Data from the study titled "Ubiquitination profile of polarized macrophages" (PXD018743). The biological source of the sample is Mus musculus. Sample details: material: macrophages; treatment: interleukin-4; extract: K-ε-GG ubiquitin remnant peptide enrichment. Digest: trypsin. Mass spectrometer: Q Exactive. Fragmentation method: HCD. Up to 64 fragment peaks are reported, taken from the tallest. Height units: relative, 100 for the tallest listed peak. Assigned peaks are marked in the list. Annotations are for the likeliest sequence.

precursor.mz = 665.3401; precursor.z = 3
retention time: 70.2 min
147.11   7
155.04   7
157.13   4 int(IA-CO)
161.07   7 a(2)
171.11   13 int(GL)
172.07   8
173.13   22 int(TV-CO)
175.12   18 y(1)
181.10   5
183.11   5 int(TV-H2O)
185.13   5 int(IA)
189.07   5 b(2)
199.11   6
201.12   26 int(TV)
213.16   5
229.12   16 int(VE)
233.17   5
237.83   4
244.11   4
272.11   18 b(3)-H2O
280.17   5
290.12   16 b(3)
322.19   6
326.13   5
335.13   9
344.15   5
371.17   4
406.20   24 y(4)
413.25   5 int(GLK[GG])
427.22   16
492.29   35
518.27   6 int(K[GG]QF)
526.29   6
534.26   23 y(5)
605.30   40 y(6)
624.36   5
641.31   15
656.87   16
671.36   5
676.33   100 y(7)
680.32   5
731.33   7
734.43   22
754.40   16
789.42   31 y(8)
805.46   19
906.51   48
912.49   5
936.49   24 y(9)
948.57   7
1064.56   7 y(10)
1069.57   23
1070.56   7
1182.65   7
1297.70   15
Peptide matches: {"GMTVEGLK[GG]QFIAAQGSSR": "firm"}
Mods: a diglycine remnant of ubiquitin on K8
Elemental formula: C84H140N26O28S
Share of listed intensity explained: 53%
Backbone bonds with an ion: 10 of 17
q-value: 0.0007